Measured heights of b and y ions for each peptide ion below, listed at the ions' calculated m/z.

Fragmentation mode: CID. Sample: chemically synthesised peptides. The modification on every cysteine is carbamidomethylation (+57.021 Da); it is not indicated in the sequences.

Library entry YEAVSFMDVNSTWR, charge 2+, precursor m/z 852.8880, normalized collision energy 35
293.113 : 13 (b(2));
361.198 : 6 (y(2));
364.150 : 15 (b(3));
462.246 : 9 (y(3));
463.219 : 16 (b(4));
504.732 : 1 (y(8)^2+);
549.278 : 17 (y(4));
550.251 : 7 (b(5));
578.266 : 1 (y(9)^2+);
621.782 : 2 (y(10)^2+);
663.321 : 34 (y(5));
671.316 : 3 (y(11)^2+);
697.319 : 13 (b(6));
706.835 : 6 (y(12)^2+);
762.389 : 15 (y(6));
771.356 : 1 (y(13)^2+);
828.360 : 12 (b(7));
877.416 : 38 (y(7));
943.387 : 11 (b(8));
1008.457 : 53 (y(8));
1042.455 : 16 (b(9));
1155.525 : 40 (y(9));
1156.498 : 17 (b(10));
1242.557 : 100 (y(10));
1243.530 : 27 (b(11));
1341.626 : 17 (y(11));
1344.578 : 3 (b(12));
1412.663 : 11 (y(12));
1530.657 : 3 (b(13));
1541.705 : 1 (y(13))

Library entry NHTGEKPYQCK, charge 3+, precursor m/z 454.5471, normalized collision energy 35
147.113 : 3 (y(1));
177.082 : 1 (b(3)^2+);
218.105 : 1 (y(3)^2+);
252.109 : 46 (b(2));
270.114 : 1 (b(5)^2+);
299.636 : 1 (y(4)^2+);
307.143 : 8 (y(2));
334.162 : 1 (b(6)^2+);
348.163 : 64 (y(5)^2+);
353.157 : 9 (b(3));
382.688 : 3 (b(7)^2+);
410.178 : 3 (b(4));
412.210 : 13 (y(6)^2+);
435.202 : 17 (y(3));
464.220 : 1 (b(8)^2+);
476.731 : 1 (y(7)^2+);
505.242 : 32 (y(8)^2+);
528.249 : 4 (b(9)^2+);
539.221 : 19 (b(5));
555.766 : 100 (y(9)^2+);
598.265 : 9 (y(4));
608.264 : 11 (b(10)^2+);
624.296 : 4 (y(10)^2+);
667.316 : 12 (b(6));
695.318 : 38 (y(5));
764.369 : 1 (b(7));
823.413 : 1 (y(6));
927.432 : 1 (b(8));
1009.477 : 1 (y(8));
1055.490 : 1 (b(9))

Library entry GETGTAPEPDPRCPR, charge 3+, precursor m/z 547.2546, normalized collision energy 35
175.119 : 1 (y(1));
187.071 : 2 (b(2));
272.172 : 1 (y(2));
288.119 : 2 (b(3));
343.182 : 100 (y(5)^2+);
345.140 : 1 (b(4));
432.202 : 1 (y(3));
446.188 : 2 (b(5));
449.222 : 10 (y(7)^2+);
513.743 : 1 (y(8)^2+);
517.225 : 8 (b(6));
562.269 : 26 (y(9)^2+);
597.788 : 15 (y(10)^2+);
604.781 : 1 (b(12)^2+);
614.278 : 1 (b(7));
648.312 : 7 (y(11)^2+);
676.822 : 15 (y(12)^2+);
684.796 : 1 (b(13)^2+);
685.356 : 1 (y(5));
727.346 : 21 (y(13)^2+);
733.322 : 1 (b(14)^2+);
743.321 : 1 (b(8));
791.868 : 1 (y(14)^2+);
800.383 : 1 (y(6));
840.373 : 1 (b(9));
897.436 : 1 (y(7));
955.400 : 8 (b(10))

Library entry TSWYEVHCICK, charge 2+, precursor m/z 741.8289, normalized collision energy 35
307.143 : 15 (y(2));
359.162 : 1 (y(5)^2+);
375.166 : 6 (b(3));
408.696 : 1 (y(6)^2+);
420.228 : 6 (y(3));
452.203 : 1 (b(7)^2+);
473.218 : 4 (y(7)^2+);
532.219 : 2 (b(8)^2+);
538.230 : 5 (b(4));
554.749 : 13 (y(8)^2+);
580.258 : 44 (y(4));
647.789 : 100 (y(9)^2+);
667.272 : 9 (b(5));
691.305 : 21 (y(10)^2+);
717.317 : 69 (y(5));
766.341 : 5 (b(6));
816.385 : 42 (y(6));
903.400 : 22 (b(7));
945.428 : 52 (y(7));
1063.430 : 9 (b(8));
1108.491 : 44 (y(8));
1176.514 : 19 (b(9));
1294.571 : 8 (y(9));
1336.545 : 13 (b(10));
1381.603 : 1 (y(10))

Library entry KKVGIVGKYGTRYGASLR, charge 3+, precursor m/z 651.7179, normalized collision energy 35
207.147 : 1 (b(4)^2+);
252.150 : 1 (y(5)^2+);
257.197 : 2 (b(2));
288.203 : 1 (y(2));
313.223 : 1 (b(6)^2+);
356.266 : 2 (b(3));
375.235 : 1 (y(3));
411.733 : 1 (y(7)^2+);
413.287 : 1 (b(4));
446.272 : 4 (y(4));
462.257 : 1 (y(8)^2+);
487.313 : 1 (b(9)^2+);
490.767 : 1 (y(9)^2+);
503.294 : 1 (y(5));
526.371 : 3 (b(5));
566.348 : 12 (b(11)^2+);
572.299 : 3 (y(10)^2+);
625.440 : 3 (b(6));
636.346 : 1 (y(11)^2+);
644.398 : 1 (b(12)^2+);
664.857 : 7 (y(12)^2+);
666.357 : 2 (y(6));
682.461 : 1 (b(7));
714.391 : 25 (y(13)^2+);
754.441 : 1 (b(14)^2+);
770.933 : 7 (y(14)^2+);
799.444 : 59 (y(15)^2+);
810.556 : 1 (b(8));
822.458 : 1 (y(7));
833.475 : 1 (b(16)^2+);
848.978 : 100 (y(16)^2+);
890.017 : 4 (b(17)^2+);
913.026 : 29 (y(17)^2+);
923.506 : 1 (y(8));
973.619 : 1 (b(9));
980.527 : 1 (y(9));
1030.641 : 1 (b(10));
1131.688 : 1 (b(11));
1143.591 : 1 (y(10));
1271.686 : 1 (y(11));
1328.707 : 1 (y(12));
1540.859 : 1 (y(14))

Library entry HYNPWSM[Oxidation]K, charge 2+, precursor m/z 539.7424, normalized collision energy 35
284.133 : 3 (y(4)^2+);
294.148 : 5 (y(2));
301.130 : 78 (b(2));
332.660 : 1 (y(5)^2+);
349.656 : 2 (b(5)^2+);
381.180 : 12 (y(3));
389.681 : 1 (y(6)^2+);
393.172 : 1 (b(6)^2+);
415.172 : 16 (b(3));
466.690 : 1 (b(7)^2+);
471.213 : 3 (y(7)^2+);
512.225 : 2 (b(4));
567.260 : 4 (y(4));
664.312 : 57 (y(5));
698.305 : 14 (b(5));
778.355 : 100 (y(6));
785.337 : 6 (b(6));
932.372 : 10 (b(7));
941.419 : 53 (y(7))

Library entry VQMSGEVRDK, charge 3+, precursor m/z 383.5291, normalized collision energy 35
131.574 : 1 (y(2)^2+);
147.113 : 1 (y(1));
228.134 : 15 (b(2));
259.158 : 7 (y(4)^2+);
262.140 : 1 (y(2));
323.680 : 1 (y(5)^2+);
352.190 : 3 (y(6)^2+);
359.175 : 1 (b(3));
395.706 : 15 (y(7)^2+);
418.241 : 1 (y(3));
444.224 : 1 (b(8)^2+);
446.207 : 2 (b(4));
461.227 : 100 (y(8)^2+);
501.737 : 3 (b(9)^2+);
503.228 : 8 (b(5));
517.309 : 16 (y(4));
525.256 : 18 (y(9)^2+);
632.271 : 1 (b(6));
646.352 : 1 (y(5));
703.373 : 1 (y(6));
731.339 : 1 (b(7));
790.405 : 1 (y(7));
887.440 : 1 (b(8));
921.446 : 1 (y(8))